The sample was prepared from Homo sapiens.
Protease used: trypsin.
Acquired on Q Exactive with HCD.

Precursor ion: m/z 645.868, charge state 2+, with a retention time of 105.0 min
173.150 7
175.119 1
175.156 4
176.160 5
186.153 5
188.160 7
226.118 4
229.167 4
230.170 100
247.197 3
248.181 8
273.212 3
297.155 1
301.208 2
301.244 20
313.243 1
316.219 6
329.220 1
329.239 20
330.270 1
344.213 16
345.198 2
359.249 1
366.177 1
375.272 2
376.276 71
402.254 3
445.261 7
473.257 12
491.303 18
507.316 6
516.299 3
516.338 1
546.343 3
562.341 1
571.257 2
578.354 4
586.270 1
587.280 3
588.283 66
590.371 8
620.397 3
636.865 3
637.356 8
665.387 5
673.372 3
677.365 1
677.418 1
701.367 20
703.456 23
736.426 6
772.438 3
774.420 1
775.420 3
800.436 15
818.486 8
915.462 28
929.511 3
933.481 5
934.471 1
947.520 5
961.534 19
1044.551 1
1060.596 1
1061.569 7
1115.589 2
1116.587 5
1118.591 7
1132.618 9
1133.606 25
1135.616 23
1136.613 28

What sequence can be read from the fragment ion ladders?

A neutral mass of 1289.721 Da follows from the precursor at m/z 645.868 with charge 2+.

y ions in order from the C-terminus, measured from water plus a proton (19.018):
y1 376.276: +357.258 = K(+229.16)
y2 491.303: +115.027 = D
y3 590.371: +99.068 = V
y4 703.456: +113.085 = L/I
y5 818.486: +115.030 = D
y6 947.520: +129.034 = E
Delta (MH+ - last y): 343.21 = N with the terminal +229.16

Reading the b ions from the N-terminus, with a proton (1.007) as the start:
b1 344.213: +343.206 = N with the terminal +229.16
b2 473.257: +129.044 = E
b3 588.283: +115.026 = D
b4 701.367: +113.084 = L/I
b5 800.436: +99.069 = V
b6 915.462: +115.026 = D
Subtracting water and the last b ion from MH+: 357.26 = K(+229.16)

The peptide (tmt)-NEDLVDK(tmt) is the match, with a theoretical mass of 1289.723 Da. The mass differences alone cannot distinguish L from I.

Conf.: high
Matched peaks: intact tag at 230.170, a(1) at 316.219, b(1) at 344.213, y(1)-NH3 at 359.249, y(1) at 376.276, a(2) at 445.261, b(2) at 473.257, y(2) at 491.303, b(3)-NH3 at 571.257, b(3) at 588.283, y(3) at 590.371, p-H2O²⁺ at 636.865, p-NH3²⁺ at 637.356, a(4) at 673.372, b(4) at 701.367, y(4) at 703.456, a(5) at 772.438, b(5) at 800.436, y(5) at 818.486, b(6) at 915.462, y(6)-H2O at 929.511, y(6) at 947.520